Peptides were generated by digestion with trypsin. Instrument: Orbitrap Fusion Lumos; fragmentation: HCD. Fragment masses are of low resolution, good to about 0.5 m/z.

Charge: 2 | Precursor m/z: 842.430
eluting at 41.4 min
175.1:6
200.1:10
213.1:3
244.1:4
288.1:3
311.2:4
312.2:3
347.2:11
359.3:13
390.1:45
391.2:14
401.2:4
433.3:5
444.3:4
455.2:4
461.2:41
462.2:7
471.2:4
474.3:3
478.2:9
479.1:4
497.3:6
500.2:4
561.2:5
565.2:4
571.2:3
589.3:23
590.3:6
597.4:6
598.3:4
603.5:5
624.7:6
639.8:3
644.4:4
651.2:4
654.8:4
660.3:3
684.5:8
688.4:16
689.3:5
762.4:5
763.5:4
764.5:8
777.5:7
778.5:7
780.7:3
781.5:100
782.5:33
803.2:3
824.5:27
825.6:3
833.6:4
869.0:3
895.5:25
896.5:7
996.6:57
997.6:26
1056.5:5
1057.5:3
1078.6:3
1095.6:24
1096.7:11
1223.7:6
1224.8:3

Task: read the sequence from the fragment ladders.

In neutral form, the 2+ precursor at m/z 842.430 has a mass of 1682.845 Da.

y ions read from the C-terminal end; the starting point is water plus a proton (19.018):
y1 175.1: +156.1 = R
y2 288.1: +113.0 = L/I
y3 359.3: +71.2 = A
y4 474.3: +115.0 = D
y6 684.5: +210.2 = a gap (could be L/I + P, in either order)
y7 781.5: +97.0 = P
y8 895.5: +114.0 = N
y9 996.6: +101.1 = T
y10 1095.6: +99.0 = V
y11 1223.7: +128.1 = K/Q
MH+ exceeds the last y ion by 460.2, corresponding to an unresolved gap

b ladder from the N-terminus, baseline proton = 1.007:
b? 390.1: +389.1 = an unresolved gap
b? 461.2: +71.1 = A
b? 589.3: +128.1 = K/Q
b? 688.4: +99.1 = V

These singly charged ions give only part of the sequence: (389.1 Da)A(K/Q)VTNP(210.2 Da)DALR. Read L as L or I.

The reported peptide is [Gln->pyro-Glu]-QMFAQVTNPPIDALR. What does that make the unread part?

389.1: [Gln->pyro-Glu]-QMF, 389.141 by calculation
210.2: PI, 210.137 by calculation
Its calculated mass is 1682.845 Da, and the precursor gives 1682.845.

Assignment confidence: near certain, 99%
Peak annotations:
781.5 → y7
996.6 → y9
390.1 → b3
461.2 → b4
782.5 → y7 M+1
997.6 → y9 M+1
895.5 → y8
1095.6 → y10
589.3 → b5
688.4 → b6
391.2 → b3 M+1
359.3 → y3
1096.7 → y10 M+1
684.5 → y6
764.5 → y7-NH3
896.5 → y8 M+1
462.2 → b4 M+1
175.1 → y1
1223.7 → y11
590.3 → b5 M+1
433.3 → a4
689.3 → b6 M+1
561.2 → a5
833.6 → parent-H2O²⁺
444.3 → b4-NH3
288.1 → y2
571.2 → b5-H2O
660.3 → a6
1078.6 → y10-NH3
1224.8 → y11 M+1
474.3 → y4